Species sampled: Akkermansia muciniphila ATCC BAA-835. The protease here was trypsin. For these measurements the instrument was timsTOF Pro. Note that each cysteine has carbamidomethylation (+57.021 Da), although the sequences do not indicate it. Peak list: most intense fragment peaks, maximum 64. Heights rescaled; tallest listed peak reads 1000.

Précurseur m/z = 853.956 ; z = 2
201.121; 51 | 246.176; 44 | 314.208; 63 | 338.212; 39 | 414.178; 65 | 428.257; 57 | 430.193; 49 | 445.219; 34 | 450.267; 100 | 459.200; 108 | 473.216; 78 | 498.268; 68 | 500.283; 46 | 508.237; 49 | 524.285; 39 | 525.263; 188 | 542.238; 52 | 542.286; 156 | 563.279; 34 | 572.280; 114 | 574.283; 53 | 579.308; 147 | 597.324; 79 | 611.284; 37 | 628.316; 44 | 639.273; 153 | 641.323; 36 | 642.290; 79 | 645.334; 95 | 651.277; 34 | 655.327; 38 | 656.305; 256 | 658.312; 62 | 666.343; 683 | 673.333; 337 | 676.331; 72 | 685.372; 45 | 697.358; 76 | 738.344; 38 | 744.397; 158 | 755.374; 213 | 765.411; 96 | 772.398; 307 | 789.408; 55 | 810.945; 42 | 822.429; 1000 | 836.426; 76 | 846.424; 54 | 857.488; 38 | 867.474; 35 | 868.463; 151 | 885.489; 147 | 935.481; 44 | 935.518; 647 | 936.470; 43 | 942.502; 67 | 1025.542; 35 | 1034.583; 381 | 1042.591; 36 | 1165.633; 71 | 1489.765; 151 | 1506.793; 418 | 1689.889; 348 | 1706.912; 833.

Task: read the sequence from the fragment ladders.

Since the precursor at m/z 853.956 has charge 2+, its neutral mass is 1705.897 Da.

Reading the y ions from the C-terminus, with water plus a proton (19.018) as the start:
y(n) 450.267: +431.249 = a stretch of undetermined residues
y(n) 579.308: +129.041 = E
y(n) 666.343: +87.035 = S
y(n) 765.411: +99.068 = V
y(n) 822.429: +57.018 = G
y(n) 935.518: +113.089 = L/I
y(n) 1034.583: +99.065 = V
y(n) 1165.633: +131.050 = M
y(n) 1506.793: +341.160 = a stretch of undetermined residues
Subtract the last y ion from the whole peptide (MH+): 200.11 = perhaps L/I + S, or T + V (order unknown)

b series read N-terminus first; origin at a proton (1.007):
b2 201.121: +200.114 = perhaps L/I + S, or T + V (order unknown)
b3 314.208: +113.087 = L/I
b4 428.257: +114.049 = N
b5 542.286: +114.029 = N
b6 673.333: +131.047 = M
b7 772.398: +99.065 = V
b8 885.489: +113.091 = L/I
b9 942.502: +57.013 = G

Partial sequence: [200.114]LNNMVLGVSE[431.249]. Any L could be I.

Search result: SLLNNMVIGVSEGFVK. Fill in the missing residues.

SL weighs 200.116, for the gap of 200.114.
GFVK weighs 431.253, for the gap of 431.249.
Its calculated mass is 1705.907 Da, and the precursor gives 1705.897.

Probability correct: 99%
Explained peaks:
201.121: b2+
314.208: b3+
428.257: b4+
450.267: y4+
459.200: int(NNMV)
473.216: int(LNNM)
524.285: b5-H2O+
525.263: b5-NH3+
542.286: b5+
579.308: y5+
645.334: a6+
655.327: b6-H2O+
656.305: b6-NH3+
666.343: y6+
673.333: b6+
697.358: y13++
755.374: b7-NH3+
765.411: y7+
772.398: b7+
822.429: y8+
857.488: a8+
867.474: b8-H2O+
868.463: b8-NH3+
885.489: b8+
935.518: y9+
942.502: b9+
1034.583: y10+
1165.633: y11+
1489.765: y14-NH3+
1506.793: y14+
1706.912: precursor+